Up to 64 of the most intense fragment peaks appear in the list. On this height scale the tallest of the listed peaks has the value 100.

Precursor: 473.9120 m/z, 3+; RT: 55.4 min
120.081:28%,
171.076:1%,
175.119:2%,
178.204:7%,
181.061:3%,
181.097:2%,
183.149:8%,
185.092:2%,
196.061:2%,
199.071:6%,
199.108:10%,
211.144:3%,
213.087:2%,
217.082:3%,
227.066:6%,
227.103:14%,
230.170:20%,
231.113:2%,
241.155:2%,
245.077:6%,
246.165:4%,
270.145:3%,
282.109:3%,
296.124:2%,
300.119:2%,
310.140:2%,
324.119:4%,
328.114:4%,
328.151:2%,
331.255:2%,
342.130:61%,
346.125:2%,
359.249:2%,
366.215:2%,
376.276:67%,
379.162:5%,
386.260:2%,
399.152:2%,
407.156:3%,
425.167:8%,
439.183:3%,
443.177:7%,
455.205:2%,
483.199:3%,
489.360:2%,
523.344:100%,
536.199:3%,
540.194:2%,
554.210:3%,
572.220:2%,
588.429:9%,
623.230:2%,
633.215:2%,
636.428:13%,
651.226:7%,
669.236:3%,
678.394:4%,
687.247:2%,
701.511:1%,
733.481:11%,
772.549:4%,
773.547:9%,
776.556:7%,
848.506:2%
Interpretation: EDTPEDPLFK(tmt)
Confidence: very high, 99%
PTMs: a TMT 6/10/11-plex tag on K10
Error: +0.7 ppm
Backbone bonds with an ion: 8 of 9
Protein: Dehydrogenase/reductase SDR family member 1 (Dhrs1, Q99L04)
Observed mass: 1418.714 Da
Assignments: {"F immonium": 120.081, "int(TP-18)": 181.097, "int(PL-28)": 183.149, "int(DP-28)": 185.092, "int(TP)": 199.108, "int(PL)": 211.144, "int(DP)": 213.087, "a2": 217.082, "b2-18": 227.066, "int(PE)": 227.103, "whole tag": 230.170, "b2": 245.077, "int(TPE-18)": 310.140, "int(PED-18)": 324.119, "b3-18": 328.114, "int(TPE)": 328.151, "int(PED)": 342.130, "b3": 346.125, "y1-17": 359.249, "y1": 376.276, "b4-18": 425.167, "int(PEDP)": 439.183, "b4": 443.177, "y2": 523.344, "b5-18": 554.210, "b5": 572.220, "y3": 636.428, "b6-18": 669.236, "b6": 687.247, "y4": 733.481, "y5": 848.506}

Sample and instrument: Taxonomy: Mus musculus. The sample: run type: fraction series; material: liver; genotype: Hlcs floxed; time: 24 h fasted; tmt mix: eGFP-injected control and iCre-injected Hlcs liver knockout; fraction: 4. Proteins were subjected to digestion with trypsin. For these measurements the instrument was Orbitrap Fusion Lumos and fragmentation was done by HCD.